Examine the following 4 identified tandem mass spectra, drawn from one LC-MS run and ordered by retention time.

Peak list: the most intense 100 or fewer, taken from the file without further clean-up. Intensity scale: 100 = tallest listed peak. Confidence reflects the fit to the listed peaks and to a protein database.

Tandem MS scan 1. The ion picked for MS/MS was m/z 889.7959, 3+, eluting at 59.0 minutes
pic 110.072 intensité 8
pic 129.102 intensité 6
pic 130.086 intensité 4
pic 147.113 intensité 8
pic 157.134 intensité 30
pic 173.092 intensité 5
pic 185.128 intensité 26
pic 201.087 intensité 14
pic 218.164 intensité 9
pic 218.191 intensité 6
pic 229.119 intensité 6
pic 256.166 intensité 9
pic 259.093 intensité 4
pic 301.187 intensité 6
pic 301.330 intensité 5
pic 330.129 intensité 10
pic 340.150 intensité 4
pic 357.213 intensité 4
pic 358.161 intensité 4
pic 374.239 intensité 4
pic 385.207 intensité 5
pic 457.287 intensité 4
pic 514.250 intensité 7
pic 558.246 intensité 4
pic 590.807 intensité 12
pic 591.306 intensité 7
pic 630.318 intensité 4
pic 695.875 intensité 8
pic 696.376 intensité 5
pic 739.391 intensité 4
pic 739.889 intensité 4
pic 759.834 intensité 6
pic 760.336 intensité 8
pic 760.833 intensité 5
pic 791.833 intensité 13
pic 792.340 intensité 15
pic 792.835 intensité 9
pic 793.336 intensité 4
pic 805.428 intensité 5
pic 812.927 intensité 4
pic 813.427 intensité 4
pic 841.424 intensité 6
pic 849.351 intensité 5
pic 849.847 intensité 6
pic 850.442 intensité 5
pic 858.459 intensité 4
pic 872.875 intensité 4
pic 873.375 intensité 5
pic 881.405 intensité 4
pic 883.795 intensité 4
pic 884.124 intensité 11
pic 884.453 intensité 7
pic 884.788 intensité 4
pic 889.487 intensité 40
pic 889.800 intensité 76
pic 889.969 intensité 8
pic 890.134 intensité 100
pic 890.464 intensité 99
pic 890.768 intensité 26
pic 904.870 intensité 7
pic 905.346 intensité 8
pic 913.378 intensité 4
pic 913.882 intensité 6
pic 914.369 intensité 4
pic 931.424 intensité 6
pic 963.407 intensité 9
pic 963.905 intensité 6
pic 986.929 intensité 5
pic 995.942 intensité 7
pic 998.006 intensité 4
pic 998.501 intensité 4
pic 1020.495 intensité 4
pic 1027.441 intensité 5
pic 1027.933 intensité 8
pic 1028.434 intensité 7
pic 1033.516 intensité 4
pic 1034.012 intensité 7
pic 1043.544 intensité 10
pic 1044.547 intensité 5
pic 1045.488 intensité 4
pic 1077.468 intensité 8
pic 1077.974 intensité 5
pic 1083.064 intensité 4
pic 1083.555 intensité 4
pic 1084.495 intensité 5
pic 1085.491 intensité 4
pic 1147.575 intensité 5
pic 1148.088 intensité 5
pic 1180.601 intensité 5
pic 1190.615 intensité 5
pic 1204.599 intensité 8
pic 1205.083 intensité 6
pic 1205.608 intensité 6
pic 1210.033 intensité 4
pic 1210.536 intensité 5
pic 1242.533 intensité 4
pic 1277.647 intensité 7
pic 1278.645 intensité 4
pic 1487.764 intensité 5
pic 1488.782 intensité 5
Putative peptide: SAFTRTVSPGSVSPIHGQGQAVENLK, probability 99%
Peak annotations: 147.113 [y1], 374.239 [y3], 858.459 [y8], 1043.544 [y10], 1180.601 [y11], 590.807 [y11^2], 695.875 [y13^2], 739.391 [y14^2], 850.442 [b8], 1190.615 [b12], 1277.647 [b13], 1487.764 [b15], 812.927 [b16^2], 841.424 [b17^2], 998.006 [b20^2], 1033.516 [b21^2], 1083.064 [b22^2], 1147.575 [b23^2], 1204.599 [b24^2], 129.102 [y1-18], 130.086 [y1-17], 357.213 [y3-17], 630.318 [b13-18^2], 883.795 [prec-18^3], 884.124 [prec-17^3], 889.800 [prec^3], 110.072 [immonium H], 591.306 [y11^2+i], 696.376 [y13^2+i], 739.889 [y14^2+i], 813.427 [b16^2+i], 884.453 [prec-17^3+i], 884.788 [prec-17^3+2i], 890.134 [prec^3+i], 890.464 [prec^3+2i], 998.501 [b20^2+i], 1034.012 [b21^2+i], 1044.547 [y10+i], 1278.645 [b13+i]
Probably co-isolated: ALAEEVEVQDGPNDDGEM[Oxidation]FM[Oxidation]RPGK [z=3] - 185.128 [b2], 256.166 [b3], 301.187 [y3], 385.207 [b4], 457.287 [y4], 514.250 [b5], 1084.495 [y9]

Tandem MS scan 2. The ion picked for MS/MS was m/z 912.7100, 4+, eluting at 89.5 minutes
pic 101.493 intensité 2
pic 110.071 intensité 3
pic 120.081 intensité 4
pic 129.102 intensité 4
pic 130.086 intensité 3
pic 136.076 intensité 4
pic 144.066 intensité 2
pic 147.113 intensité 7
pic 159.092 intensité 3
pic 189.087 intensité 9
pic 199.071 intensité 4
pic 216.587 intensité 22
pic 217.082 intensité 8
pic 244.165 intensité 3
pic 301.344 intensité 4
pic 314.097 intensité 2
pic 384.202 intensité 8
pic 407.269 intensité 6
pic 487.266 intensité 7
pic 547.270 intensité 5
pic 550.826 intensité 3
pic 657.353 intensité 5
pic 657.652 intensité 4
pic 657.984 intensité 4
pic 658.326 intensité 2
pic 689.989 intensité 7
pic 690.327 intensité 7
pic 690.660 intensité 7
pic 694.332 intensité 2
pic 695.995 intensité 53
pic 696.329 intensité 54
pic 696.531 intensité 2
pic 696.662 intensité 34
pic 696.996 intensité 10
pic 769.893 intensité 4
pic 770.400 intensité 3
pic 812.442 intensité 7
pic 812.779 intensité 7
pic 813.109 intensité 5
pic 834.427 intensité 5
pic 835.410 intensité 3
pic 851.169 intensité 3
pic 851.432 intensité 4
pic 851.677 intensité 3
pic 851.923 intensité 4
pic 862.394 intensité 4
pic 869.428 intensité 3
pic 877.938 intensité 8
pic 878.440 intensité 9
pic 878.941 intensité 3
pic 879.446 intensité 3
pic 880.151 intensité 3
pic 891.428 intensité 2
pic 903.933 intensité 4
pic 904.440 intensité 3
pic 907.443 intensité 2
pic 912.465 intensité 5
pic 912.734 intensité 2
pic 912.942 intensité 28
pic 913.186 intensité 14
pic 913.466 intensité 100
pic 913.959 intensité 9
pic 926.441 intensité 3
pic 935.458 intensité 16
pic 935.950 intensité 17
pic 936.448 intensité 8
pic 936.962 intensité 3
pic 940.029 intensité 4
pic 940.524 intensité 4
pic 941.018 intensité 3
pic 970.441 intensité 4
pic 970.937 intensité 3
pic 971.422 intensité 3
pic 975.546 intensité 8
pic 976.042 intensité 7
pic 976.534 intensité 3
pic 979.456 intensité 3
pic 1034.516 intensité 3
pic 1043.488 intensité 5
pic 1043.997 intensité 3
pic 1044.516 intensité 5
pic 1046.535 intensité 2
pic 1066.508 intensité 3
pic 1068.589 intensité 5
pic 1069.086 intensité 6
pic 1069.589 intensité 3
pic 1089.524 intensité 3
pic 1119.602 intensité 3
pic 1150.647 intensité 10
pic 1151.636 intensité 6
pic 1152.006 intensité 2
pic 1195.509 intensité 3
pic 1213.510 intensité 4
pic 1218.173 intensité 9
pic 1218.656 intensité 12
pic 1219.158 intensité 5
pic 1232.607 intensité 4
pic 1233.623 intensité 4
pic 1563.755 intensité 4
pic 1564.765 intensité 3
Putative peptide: VFHYFESSSEPTTWASIIRHGDATDVRGIIQK, probability 90%
Peak annotations: 147.113 [y1], 407.269 [y7^2], 550.826 [y10^2], 940.029 [y17^2], 975.546 [y18^2], 1068.589 [y19^2], 1218.173 [y22^2], 812.442 [y22^3], 1034.516 [y28^3], 384.202 [b3], 547.270 [b4], 694.332 [b5], 1213.510 [b10], 907.443 [b24^3], 129.102 [y1-18], 130.086 [y1-17], 1195.509 [b10-18], 110.071 [immonium H], 120.081 [immonium F], 136.076 [immonium Y], 159.092 [immonium W], 812.779 [y22^3+i], 813.109 [y22^3+2i], 940.524 [y17^2+i], 941.018 [y17^2+2i], 976.042 [y18^2+i], 1069.086 [y19^2+i], 1069.589 [y19^2+2i]

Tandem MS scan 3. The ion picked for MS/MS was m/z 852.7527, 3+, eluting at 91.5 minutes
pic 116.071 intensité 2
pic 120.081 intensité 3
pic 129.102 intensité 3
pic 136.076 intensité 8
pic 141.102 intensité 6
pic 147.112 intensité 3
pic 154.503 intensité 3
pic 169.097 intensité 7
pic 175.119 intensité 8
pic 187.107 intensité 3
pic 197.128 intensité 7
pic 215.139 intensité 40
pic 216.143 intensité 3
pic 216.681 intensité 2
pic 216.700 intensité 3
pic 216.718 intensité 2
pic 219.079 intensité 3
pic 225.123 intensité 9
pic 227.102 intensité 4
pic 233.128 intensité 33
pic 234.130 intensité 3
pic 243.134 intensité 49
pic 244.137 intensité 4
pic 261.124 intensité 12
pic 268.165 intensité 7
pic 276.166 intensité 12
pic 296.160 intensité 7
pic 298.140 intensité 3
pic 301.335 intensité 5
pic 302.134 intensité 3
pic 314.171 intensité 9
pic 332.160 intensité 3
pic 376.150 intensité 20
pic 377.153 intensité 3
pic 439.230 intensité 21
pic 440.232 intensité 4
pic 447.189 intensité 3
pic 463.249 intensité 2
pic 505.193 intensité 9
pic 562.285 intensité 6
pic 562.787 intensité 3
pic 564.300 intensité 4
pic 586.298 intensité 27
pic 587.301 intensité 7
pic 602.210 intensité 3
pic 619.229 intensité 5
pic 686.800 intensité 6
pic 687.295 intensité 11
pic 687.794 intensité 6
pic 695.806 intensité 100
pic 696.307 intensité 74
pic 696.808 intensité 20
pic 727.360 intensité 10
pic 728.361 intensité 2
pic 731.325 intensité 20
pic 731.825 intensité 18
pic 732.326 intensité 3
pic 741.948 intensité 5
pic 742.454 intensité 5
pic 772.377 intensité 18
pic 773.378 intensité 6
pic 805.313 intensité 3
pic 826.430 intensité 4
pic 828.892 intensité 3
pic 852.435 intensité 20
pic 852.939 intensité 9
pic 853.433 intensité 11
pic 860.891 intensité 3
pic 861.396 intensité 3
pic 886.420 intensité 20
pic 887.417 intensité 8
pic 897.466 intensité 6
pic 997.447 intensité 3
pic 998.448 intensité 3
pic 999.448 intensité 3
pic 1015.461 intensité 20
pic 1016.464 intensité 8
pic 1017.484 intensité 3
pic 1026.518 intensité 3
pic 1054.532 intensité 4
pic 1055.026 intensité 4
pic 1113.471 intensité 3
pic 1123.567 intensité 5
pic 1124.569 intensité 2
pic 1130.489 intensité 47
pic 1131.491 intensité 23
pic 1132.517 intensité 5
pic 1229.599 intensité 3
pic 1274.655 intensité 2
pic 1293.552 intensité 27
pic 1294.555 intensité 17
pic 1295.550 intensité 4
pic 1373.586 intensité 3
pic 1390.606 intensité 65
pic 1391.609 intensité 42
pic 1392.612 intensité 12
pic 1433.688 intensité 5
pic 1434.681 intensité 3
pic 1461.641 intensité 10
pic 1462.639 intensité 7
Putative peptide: VSDFGLSRVIEDDPEAVYTTTGGK, probability 90%
Peak annotations: 147.112 [y1], 463.249 [y5], 564.300 [y6], 727.360 [y7], 826.430 [y8], 897.466 [y9], 1026.518 [y10], 1123.567 [y11], 562.285 [y11^2], 1054.532 [y20^2], 187.107 [b2], 302.134 [b3], 1433.688 [b13], 129.102 [y1-18], 169.097 [b2-18], 120.081 [immonium F], 136.076 [immonium Y], 562.787 [y11^2+i], 728.361 [y7+i], 1055.026 [y20^2+i], 1124.569 [y11+i], 1434.681 [b13+i]
Probably co-isolated: ELAPYDENWFYTR [z=2] - 175.119 [y1], 243.134 [b2], 276.166 [y2], 314.171 [b3], 439.230 [y3], 586.298 [y4], 772.377 [y5], 886.420 [y6], 1015.461 [y7], 1130.489 [y8], 1293.552 [y9], 1390.606 [y10], 1461.641 [y11]

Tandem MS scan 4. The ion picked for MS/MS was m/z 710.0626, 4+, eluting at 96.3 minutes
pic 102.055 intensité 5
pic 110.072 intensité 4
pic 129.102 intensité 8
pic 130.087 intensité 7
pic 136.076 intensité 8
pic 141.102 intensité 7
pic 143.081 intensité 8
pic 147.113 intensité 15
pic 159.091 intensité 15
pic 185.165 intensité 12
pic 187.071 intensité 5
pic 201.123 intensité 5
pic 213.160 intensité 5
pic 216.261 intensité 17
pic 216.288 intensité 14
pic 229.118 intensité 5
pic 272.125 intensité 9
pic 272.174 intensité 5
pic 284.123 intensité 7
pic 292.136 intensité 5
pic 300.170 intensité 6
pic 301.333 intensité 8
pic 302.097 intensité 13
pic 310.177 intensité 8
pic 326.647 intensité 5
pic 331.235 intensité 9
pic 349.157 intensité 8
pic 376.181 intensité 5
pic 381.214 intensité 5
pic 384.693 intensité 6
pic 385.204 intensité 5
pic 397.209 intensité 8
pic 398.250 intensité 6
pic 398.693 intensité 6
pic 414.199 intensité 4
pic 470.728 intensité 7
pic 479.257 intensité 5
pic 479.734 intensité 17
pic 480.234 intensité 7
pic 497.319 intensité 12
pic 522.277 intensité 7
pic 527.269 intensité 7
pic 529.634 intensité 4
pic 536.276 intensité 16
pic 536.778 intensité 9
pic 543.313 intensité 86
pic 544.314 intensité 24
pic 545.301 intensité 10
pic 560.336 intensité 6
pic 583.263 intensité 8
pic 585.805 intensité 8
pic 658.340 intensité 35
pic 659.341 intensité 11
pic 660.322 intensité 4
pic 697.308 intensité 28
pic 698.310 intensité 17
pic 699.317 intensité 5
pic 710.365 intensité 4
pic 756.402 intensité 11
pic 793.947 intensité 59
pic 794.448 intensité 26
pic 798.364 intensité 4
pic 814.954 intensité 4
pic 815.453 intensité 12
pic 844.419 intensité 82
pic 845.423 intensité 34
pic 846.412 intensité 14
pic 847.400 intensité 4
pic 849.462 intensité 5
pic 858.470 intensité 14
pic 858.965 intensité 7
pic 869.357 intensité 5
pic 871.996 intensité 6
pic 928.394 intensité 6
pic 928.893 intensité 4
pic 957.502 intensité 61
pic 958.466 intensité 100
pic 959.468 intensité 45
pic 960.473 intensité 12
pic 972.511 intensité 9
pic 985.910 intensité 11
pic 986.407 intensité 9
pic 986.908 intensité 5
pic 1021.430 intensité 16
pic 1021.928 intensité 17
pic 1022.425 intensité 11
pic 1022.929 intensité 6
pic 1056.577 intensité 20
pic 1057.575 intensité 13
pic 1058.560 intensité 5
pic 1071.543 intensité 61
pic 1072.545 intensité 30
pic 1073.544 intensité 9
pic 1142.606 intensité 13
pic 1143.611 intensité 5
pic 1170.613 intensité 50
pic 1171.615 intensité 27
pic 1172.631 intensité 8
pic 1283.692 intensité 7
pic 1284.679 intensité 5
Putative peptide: HIM[Oxidation]GQNVADYMRYLMEEDEDAYK, probability 90%
Peak annotations: 147.113 [y1], 310.177 [y2], 381.214 [y3], 869.357 [y7], 928.394 [y14^2], 985.910 [y15^2], 1021.430 [y16^2], 583.263 [b5], 292.136 [b5^2], 697.308 [b6], 349.157 [b6^2], 398.693 [b7^2], 798.364 [b13^2], 129.102 [y1-18], 130.087 [y1-17], 102.055 [immonium E], 110.072 [immonium H], 136.076 [immonium Y], 698.310 [b6+i], 699.317 [b6+2i], 928.893 [y14^2+i], 986.407 [y15^2+i], 986.908 [y15^2+2i], 1021.928 [y16^2+i], 1022.425 [y16^2+2i], 1022.929 [y16^2+3i]
Probably co-isolated: GRIAVGSDSDLVIWDPDALK [z=3] - 331.235 [y3], 398.250 [b4], 497.319 [b5], 543.313 [y5], 658.340 [y6], 756.402 [b8], 844.419 [y7], 957.502 [y8], 1056.577 [y9], 1071.543 [b11], 1170.613 [b12], 1283.692 [b13], 1284.679 [y11]

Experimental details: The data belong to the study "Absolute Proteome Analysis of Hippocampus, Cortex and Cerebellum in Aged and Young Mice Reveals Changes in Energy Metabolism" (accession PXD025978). Sample organism: Mus musculus. Conditions of this sample: strain: C57BL/10J; extract: SDS lysate, MED FASP LysC and trypsin digest. The proteins had been digested by trypsin. Recorded with HCD fragmentation (instrument: Q Exactive HF).